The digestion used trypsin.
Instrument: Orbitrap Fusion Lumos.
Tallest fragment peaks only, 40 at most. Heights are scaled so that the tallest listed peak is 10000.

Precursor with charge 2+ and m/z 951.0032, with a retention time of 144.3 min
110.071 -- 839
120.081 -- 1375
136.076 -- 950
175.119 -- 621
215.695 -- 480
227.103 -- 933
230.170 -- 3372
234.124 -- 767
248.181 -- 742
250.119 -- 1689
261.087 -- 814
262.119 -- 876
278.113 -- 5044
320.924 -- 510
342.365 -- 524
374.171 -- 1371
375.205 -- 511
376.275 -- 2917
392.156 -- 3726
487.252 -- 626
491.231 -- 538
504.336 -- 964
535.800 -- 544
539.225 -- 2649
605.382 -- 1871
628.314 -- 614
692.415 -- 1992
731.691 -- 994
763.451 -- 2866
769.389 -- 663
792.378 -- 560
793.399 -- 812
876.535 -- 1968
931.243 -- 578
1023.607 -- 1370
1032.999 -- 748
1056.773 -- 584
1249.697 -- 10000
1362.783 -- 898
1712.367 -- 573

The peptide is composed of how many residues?
The peptide is 14 residues long.

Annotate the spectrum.
y1+ +K[+229.1629] = 376.275; y2+ +Q = 504.336; y3+ +T = 605.382; y4+ +S = 692.415; y5+ +A = 763.451; y6+ +L = 876.535; y7+ +F = 1023.607; y9+ +PE = 1249.697; y10+ +L = 1362.783; b2+ +NY = 278.113; b3+ +N = 392.156; b4+ +F = 539.225; b2-NH3+ = 261.087; a2+ = 250.119; internal-PE = 227.103; internal-NF-CO = 234.124; internal-NF = 262.119; internal-PEF = 374.171; internal-NFL = 375.205; internal-FLPE = 487.252; imm(F) = 120.081; imm(Y) = 136.076; intact tag = 230.170

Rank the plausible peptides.
NYNFLPEFLASTQK[+229.1629]
Reliability: secure
Alternatives: n/a

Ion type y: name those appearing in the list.
y1, y2, y3, y4, y5, y6, y7, y9 and y10.

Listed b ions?
b2, b3 and b4.

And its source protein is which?
Serpin domain-containing protein (SERPINB1, A0ABI7ZJH1), residues 173 to 186.